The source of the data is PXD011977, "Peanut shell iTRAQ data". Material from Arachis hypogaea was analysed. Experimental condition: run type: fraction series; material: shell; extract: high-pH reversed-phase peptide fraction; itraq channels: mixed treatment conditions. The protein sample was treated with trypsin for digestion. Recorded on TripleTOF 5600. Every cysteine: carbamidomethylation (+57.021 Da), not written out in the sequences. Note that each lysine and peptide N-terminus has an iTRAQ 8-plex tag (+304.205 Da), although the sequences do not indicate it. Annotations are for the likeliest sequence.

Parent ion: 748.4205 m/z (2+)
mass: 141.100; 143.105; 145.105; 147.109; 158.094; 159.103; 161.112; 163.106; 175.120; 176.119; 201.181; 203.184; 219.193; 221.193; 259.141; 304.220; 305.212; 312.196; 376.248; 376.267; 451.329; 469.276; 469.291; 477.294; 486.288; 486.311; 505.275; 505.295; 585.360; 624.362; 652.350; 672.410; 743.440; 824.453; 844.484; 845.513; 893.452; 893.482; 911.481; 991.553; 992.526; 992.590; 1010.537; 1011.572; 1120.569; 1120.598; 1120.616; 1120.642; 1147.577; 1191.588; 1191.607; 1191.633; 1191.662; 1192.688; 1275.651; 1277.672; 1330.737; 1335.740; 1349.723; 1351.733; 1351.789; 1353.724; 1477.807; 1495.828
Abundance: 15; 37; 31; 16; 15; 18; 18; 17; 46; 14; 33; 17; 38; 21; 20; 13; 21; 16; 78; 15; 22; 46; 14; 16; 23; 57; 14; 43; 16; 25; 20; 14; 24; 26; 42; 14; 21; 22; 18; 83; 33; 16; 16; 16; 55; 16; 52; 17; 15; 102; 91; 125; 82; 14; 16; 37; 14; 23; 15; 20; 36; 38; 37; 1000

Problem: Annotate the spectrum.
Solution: 158.094 [y1-NH3], 175.120 [y1], 259.141 [y2-NH3], 305.212 [intact tag], 376.248 [b1], 469.276 [y4-NH3], 477.294 [a2], 486.311 [y4], 505.295 [b2], 585.360 [y5], 624.362 [a3], 652.350 [b3], 672.410 [y6], 743.440 [y7], 824.453 [b5], 844.484 [y8], 893.482 [b6-H2O], 911.481 [b6], 991.553 [y9], 992.526 [b7-H2O], 1010.537 [b7], 1120.598 [y10]

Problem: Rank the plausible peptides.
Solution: AEFTASVPLTR
Confidence: 0.99

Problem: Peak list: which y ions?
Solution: y1, y4, y5, y6, y7, y8, y9 and y10.

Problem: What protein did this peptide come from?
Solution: CBM20 domain-containing protein (Ahy_B09g099418, A0A444XTP1), residues 363 to 373 (not unique: other genes encoding it, 3).